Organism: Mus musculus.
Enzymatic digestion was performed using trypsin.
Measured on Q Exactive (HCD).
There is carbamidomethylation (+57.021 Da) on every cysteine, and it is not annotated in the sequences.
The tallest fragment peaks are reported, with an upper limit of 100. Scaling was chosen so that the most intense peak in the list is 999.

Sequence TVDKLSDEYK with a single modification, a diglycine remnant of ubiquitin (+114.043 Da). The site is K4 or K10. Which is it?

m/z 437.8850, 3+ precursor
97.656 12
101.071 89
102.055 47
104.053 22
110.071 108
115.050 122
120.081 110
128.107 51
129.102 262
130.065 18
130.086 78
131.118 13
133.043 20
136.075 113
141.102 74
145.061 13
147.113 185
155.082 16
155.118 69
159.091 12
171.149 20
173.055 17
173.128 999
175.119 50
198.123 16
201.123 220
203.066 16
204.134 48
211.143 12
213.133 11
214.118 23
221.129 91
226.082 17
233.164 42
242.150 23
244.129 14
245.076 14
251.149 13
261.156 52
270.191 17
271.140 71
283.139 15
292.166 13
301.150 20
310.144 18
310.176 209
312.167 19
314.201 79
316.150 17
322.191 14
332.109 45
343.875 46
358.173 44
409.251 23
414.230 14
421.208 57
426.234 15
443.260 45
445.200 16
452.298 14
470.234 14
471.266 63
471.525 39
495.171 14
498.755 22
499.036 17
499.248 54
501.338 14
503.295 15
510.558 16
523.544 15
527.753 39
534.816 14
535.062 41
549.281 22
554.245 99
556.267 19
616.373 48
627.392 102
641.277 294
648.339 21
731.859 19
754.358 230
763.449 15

The observation of y2 at 310.176, y5 at 641.277 and y6 at 754.358 is consistent with K4 and inconsistent with K10. The site turns out to be K4: TVDK[+114.0429]LSDEYK.

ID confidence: near certain
What each peak is: [(102.06, "imm E"), (129.10, "y1-H2O"), (130.09, "y1-NH3"), (136.08, "imm Y"), (147.11, "y1"), (173.13, "a2"), (201.12, "b2"), (203.07, "int. SD"), (245.08, "int. DE"), (292.17, "y2-H2O"), (310.18, "y2"), (316.15, "b3"), (332.11, "int. SDE"), (358.17, "int. DK[+114.0429]"), (421.21, "y3-H2O"), (443.26, "int. K[+114.0429]LS"), (495.17, "int. SDEY"), (498.76, "y7(2+)"), (554.25, "y4"), (556.27, "y8(2+)"), (641.28, "y5"), (754.36, "y6")]